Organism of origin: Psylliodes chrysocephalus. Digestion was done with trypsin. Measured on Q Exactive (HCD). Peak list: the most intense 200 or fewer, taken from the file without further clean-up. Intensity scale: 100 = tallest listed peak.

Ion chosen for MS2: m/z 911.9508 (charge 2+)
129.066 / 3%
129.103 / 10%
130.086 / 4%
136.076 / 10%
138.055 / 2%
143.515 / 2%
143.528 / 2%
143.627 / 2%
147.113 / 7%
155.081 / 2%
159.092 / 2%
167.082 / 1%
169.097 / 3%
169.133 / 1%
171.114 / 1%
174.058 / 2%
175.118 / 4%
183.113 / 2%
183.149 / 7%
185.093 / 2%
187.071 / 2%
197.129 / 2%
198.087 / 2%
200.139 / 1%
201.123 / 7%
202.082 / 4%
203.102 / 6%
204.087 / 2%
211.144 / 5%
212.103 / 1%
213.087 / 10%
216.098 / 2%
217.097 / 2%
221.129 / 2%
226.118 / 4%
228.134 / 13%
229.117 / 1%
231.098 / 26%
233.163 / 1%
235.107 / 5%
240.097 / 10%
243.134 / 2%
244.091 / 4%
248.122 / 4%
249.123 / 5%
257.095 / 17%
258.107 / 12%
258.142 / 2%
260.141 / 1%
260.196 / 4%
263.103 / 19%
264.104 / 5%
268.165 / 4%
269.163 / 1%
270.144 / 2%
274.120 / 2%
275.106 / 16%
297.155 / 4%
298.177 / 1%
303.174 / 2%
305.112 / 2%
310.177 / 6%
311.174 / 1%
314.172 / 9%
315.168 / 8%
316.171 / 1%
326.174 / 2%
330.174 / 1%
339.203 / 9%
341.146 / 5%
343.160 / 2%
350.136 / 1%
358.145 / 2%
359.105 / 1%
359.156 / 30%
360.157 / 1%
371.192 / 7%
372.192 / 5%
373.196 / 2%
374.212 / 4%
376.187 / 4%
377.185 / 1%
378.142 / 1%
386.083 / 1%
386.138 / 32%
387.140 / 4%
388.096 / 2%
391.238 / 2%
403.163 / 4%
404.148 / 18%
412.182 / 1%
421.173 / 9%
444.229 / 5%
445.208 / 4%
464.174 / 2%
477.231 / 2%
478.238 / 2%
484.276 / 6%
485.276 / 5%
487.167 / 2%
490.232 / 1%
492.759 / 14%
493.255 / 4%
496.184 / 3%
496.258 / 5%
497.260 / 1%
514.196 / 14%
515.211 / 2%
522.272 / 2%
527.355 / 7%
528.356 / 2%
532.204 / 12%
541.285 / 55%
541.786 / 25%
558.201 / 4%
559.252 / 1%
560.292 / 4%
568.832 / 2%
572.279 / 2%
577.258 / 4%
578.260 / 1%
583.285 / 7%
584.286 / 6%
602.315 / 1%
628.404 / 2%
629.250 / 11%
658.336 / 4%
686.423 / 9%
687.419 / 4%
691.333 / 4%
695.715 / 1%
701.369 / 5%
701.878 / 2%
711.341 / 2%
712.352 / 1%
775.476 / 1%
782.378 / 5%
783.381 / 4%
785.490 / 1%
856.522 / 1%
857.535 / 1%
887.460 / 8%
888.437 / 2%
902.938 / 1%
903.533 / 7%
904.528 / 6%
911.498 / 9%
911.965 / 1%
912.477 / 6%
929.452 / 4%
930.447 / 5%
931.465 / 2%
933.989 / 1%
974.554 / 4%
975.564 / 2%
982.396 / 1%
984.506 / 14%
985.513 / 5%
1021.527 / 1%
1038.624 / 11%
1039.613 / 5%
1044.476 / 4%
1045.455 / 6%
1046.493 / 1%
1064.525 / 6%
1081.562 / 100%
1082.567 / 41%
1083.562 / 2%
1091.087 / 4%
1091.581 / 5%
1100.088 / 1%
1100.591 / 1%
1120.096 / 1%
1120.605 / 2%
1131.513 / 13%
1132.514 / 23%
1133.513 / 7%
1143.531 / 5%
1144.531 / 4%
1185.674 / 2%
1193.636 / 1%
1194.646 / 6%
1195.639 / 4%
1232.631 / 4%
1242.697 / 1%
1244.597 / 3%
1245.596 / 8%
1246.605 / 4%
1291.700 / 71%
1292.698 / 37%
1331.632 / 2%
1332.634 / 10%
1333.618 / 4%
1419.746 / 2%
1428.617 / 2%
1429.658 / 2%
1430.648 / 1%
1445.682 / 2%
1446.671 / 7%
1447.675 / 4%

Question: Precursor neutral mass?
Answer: The expression (m/z − 1.00728) × 2 evaluates to 1821.887 Da.

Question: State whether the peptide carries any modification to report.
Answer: Yes, report acetylation on the N-terminus.

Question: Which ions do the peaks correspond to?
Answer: 175.118 = y1, 303.174 = y2, 374.212 = y3, 560.292 = y4, 691.333 = y5, 887.460 = y7, 444.229 = y7(2+), 984.506 = y8, 492.759 = y8(2+), 1081.562 = y9, 541.285 = y9(2+), 1194.646 = y10, 1291.700 = y11, 1419.746 = y12, 174.058 = b1, 275.106 = b2, 404.148 = b3, 532.204 = b4, 629.250 = b5, 1064.525 = y9-NH3, 257.095 = b2-H2O, 386.138 = b3-H2O, 514.196 = b4-H2O, 1245.596 = b11-H2O, 902.938 = prec-H2O(2+), 169.133 = int. PV-CO, 183.149 = int. PL-CO, 197.129 = int. PV, 203.102 = int. TE-CO, 211.144 = int. PL, 213.087 = int. TE-H2O, 226.118 = int. QP, 231.098 = int. TE, 240.097 = int. EQ-H2O, 258.107 = int. EQ, 339.203 = int. QPL, 341.146 = int. TEQ-H2O, 359.156 = int. TEQ, 522.272 = int. PPPVM, 159.092 = immonium W, 360.157 = int. TEQ M+1, 387.140 = b3-H2O M+1, 541.786 = y9(2+) M+1, 985.513 = y8 M+1, 1082.567 = y9 M+1, 1083.562 = y9 M+2, 1195.639 = y10 M+1, 1246.605 = b11-H2O M+1, 1292.698 = y11 M+1

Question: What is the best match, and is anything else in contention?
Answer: (+42.01)-MTEQPLPPPVMWAQR
Match confidence: very high, 99%

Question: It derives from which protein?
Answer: CS domain-containing protein (PSYICH_LOCUS5678, A0A9P0CSV0), residues 1 to 15.

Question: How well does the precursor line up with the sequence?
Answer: That is an error of -1.9 ppm, since the calculated m/z is 911.9526.